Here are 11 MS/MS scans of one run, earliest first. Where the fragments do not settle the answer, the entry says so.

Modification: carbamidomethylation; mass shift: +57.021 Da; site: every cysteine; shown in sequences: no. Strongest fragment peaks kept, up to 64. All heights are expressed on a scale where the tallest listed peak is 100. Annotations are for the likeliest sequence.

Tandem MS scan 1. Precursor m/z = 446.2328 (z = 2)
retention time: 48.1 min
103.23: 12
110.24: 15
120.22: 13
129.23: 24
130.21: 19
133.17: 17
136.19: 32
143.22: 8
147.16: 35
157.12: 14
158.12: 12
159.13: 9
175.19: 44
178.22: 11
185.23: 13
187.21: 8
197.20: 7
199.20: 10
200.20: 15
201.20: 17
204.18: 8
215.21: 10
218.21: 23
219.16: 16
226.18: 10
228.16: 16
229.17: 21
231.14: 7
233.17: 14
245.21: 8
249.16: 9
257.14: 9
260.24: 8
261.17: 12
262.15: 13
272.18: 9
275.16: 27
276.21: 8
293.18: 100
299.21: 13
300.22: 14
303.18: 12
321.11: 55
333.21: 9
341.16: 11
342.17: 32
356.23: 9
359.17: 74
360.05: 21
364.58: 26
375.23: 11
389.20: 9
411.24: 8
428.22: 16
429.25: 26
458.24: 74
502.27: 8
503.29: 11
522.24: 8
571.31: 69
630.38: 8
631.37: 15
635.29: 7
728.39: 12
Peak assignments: no ion series assigned
Putative IDs: unidentified
Measured neutral mass: 890.451 Da

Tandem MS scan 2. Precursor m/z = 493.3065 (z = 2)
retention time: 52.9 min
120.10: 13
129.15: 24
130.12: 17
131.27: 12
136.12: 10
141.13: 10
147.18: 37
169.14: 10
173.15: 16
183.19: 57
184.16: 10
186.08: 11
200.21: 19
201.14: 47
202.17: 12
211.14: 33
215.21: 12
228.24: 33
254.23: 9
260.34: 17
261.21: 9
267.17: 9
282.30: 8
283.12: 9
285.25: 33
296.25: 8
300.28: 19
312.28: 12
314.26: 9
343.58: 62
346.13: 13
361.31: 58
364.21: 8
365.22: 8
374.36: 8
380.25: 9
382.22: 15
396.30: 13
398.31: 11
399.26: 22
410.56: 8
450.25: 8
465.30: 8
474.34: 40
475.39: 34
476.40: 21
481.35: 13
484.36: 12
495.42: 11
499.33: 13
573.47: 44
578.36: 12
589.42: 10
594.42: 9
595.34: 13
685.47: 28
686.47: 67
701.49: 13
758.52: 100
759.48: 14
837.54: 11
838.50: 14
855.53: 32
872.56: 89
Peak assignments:
| m/z | ion |
|---|---|
| 147.18 | y1+ +K |
| 260.34 | y2+ +I |
| 361.31 | y3+ +T |
| 474.34 | y4+ +I |
| 573.47 | y5+ +V |
| 701.49 | y6+ +Q |
| 758.52 | y7+ +G |
| 872.56 | y8+ +N |
| 228.24 | b2+ +IN |
| 285.25 | b3+ +G |
| 129.15 | y1-H2O+ |
| 211.14 | b2-NH3+ |
| 267.17 | b3-H2O+ |
| 200.21 | a2+ |
| 759.48 | y7+ iso1 |
Putative IDs:
1. INGQVITIK: 99%
Chemical formula: C44H80N12O13
Backbone bonds with an ion: 8 of 8
Measured neutral mass: 984.598 Da

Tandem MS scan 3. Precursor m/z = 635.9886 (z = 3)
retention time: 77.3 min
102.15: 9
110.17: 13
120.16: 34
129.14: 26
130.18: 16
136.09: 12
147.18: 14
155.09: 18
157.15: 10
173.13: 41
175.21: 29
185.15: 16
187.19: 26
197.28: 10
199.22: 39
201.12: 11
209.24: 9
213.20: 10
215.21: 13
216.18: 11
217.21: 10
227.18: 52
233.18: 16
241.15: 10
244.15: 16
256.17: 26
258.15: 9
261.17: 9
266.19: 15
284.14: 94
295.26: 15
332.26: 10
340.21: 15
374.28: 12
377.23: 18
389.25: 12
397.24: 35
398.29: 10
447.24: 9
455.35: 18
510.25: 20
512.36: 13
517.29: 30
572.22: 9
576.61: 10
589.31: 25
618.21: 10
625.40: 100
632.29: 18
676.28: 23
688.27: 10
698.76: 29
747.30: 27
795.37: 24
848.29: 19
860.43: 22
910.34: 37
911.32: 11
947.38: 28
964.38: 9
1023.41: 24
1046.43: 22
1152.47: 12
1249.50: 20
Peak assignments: no ion series assigned
Putative IDs: unknown
Measured neutral mass: 1904.944 Da

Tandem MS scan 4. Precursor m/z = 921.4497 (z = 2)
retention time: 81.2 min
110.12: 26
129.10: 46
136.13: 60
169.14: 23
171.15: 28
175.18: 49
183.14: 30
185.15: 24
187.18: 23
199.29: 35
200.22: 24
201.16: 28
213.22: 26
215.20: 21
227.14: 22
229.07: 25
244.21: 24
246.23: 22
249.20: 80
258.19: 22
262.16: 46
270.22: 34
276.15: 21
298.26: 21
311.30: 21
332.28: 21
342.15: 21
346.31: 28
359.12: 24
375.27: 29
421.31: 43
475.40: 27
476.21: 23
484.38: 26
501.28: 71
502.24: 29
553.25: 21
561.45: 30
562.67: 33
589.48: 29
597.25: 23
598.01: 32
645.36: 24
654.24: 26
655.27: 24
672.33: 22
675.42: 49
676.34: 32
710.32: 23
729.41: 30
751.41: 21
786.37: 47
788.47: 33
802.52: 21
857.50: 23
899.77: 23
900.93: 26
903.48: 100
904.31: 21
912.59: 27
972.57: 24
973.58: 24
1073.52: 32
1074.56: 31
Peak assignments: no ion series assigned
Putative IDs: no peptide assigned
Measured neutral mass: 1840.885 Da

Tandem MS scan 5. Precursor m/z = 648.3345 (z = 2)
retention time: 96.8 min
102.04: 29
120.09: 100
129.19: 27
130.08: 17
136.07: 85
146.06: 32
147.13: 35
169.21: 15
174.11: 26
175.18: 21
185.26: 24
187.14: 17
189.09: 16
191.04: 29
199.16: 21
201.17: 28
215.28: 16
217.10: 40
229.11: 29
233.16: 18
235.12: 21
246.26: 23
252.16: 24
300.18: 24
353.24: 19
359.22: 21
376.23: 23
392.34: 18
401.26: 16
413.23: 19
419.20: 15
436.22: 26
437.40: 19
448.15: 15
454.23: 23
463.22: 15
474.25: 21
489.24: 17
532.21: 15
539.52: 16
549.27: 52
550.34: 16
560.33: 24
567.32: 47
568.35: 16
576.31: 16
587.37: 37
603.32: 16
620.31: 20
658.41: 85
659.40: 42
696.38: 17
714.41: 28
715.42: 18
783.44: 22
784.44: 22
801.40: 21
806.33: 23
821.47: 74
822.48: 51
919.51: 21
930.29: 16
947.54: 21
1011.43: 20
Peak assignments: no ion series assigned
Putative IDs: none found
Measured neutral mass: 1294.654 Da

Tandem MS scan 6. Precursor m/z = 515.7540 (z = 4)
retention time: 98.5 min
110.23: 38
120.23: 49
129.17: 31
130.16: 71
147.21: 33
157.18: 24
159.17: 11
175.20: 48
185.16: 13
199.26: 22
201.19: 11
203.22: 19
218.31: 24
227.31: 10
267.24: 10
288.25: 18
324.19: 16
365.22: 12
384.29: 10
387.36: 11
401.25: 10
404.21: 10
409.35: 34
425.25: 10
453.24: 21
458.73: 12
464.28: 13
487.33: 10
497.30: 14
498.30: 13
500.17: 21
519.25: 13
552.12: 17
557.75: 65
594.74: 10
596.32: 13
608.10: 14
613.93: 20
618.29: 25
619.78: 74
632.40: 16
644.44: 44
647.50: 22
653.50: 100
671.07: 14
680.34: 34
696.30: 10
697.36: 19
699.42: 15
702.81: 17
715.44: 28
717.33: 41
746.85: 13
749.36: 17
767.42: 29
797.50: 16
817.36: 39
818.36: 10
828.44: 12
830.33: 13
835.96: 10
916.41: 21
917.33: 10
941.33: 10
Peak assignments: no ion series assigned
Putative IDs: unassigned
Measured neutral mass: 2058.987 Da

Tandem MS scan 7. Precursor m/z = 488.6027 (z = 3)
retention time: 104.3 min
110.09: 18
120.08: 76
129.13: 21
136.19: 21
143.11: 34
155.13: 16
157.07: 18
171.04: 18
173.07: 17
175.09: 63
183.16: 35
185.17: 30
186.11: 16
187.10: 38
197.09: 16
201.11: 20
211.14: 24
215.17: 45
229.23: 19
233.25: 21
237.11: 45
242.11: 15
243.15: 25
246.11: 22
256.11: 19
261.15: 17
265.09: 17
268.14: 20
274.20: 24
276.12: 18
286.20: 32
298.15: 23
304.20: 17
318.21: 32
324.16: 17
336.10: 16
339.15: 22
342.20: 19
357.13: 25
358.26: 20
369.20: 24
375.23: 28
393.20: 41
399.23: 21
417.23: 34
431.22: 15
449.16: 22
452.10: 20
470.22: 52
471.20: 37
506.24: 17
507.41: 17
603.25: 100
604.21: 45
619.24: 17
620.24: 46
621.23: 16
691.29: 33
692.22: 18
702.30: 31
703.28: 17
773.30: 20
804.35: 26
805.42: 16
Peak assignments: no ion series assigned
Putative IDs: not identified
Measured neutral mass: 1462.786 Da

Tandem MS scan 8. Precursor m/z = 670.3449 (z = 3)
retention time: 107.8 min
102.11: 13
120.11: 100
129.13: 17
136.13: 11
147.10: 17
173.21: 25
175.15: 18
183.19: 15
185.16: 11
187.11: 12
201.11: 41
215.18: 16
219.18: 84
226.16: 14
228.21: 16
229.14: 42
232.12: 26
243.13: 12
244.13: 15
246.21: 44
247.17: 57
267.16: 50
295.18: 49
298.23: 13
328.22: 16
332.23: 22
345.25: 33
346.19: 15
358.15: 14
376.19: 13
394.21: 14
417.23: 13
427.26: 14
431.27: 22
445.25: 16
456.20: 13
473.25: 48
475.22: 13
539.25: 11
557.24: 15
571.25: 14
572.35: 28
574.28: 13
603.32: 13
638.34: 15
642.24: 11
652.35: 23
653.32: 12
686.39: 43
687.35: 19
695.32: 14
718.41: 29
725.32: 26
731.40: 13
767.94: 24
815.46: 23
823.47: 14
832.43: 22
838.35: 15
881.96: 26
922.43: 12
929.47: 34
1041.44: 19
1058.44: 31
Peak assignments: no ion series assigned
Putative IDs: none found
Measured neutral mass: 2008.013 Da

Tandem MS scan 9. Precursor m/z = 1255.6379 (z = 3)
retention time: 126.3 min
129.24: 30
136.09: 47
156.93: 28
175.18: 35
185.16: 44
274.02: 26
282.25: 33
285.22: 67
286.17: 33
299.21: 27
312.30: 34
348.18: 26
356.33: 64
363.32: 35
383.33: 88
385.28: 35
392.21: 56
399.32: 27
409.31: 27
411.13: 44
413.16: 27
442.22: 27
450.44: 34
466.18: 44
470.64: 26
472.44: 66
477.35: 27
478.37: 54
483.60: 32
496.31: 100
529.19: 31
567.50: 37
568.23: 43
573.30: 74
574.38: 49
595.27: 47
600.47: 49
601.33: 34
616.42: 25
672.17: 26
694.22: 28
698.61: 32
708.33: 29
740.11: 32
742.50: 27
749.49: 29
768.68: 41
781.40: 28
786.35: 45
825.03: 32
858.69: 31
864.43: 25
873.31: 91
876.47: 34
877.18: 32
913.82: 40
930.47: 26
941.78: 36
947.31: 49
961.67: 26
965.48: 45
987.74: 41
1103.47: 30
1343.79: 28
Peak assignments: no ion series assigned
Putative IDs: no peptide assigned
Measured neutral mass: 3763.892 Da

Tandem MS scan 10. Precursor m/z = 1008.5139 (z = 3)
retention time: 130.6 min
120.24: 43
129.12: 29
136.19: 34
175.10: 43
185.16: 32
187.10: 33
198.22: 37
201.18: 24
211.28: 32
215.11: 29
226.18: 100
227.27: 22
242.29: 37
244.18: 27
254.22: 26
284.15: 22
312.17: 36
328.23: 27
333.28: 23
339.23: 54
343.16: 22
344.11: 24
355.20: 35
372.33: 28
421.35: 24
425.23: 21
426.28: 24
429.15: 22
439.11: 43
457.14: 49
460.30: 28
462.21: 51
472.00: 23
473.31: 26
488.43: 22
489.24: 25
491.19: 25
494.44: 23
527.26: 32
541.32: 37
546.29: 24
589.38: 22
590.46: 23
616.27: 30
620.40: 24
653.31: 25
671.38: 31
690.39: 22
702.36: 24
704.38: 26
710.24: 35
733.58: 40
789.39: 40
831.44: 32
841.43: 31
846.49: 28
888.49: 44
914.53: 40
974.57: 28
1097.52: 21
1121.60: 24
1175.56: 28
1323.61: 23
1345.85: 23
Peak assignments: no ion series assigned
Putative IDs: no peptide assigned
Measured neutral mass: 3022.520 Da

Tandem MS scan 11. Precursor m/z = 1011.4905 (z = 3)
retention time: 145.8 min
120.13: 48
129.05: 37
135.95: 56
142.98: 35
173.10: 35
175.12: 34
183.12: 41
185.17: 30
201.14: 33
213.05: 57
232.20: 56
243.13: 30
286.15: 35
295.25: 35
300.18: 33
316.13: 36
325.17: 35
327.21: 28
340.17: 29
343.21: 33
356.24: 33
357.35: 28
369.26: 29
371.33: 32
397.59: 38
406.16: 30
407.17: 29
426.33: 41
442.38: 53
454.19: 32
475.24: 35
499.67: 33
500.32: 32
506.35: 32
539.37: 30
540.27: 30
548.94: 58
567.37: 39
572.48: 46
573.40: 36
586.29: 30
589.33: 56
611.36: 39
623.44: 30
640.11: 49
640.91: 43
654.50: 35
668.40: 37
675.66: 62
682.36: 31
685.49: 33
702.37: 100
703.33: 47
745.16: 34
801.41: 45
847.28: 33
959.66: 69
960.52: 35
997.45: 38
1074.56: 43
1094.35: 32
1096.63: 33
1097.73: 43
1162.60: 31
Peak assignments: no ion series assigned
Putative IDs: unknown
Measured neutral mass: 3031.450 Da

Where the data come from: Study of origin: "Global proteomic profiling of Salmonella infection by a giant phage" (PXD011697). The material is from Salmonella phage SPN3US. Experimental condition: material: cells; medium: M9CA medium with glucose. The digesting enzyme was trypsin. The instrument was Orbitrap Fusion Lumos. MS2 resolution: low (0.5 m/z tolerance).